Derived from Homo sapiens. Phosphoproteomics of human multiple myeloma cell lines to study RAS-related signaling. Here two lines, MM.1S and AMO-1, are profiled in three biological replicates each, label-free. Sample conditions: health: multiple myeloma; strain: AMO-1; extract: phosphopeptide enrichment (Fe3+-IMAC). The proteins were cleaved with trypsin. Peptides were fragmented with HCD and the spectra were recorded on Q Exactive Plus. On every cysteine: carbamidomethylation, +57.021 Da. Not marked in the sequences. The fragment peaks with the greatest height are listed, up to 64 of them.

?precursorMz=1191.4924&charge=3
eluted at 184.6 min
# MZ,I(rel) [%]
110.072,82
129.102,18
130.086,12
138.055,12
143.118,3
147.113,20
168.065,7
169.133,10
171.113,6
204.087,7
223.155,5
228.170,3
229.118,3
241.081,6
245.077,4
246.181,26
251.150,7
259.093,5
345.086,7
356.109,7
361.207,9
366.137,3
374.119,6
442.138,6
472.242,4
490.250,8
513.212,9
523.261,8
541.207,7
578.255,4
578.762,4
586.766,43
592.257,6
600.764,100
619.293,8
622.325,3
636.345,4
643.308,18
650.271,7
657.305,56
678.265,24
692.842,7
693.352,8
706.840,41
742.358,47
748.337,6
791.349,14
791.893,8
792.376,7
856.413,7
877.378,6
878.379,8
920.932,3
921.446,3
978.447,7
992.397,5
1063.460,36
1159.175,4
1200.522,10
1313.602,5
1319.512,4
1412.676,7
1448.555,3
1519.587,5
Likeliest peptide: not identified
Observed mass: 3571.455 Da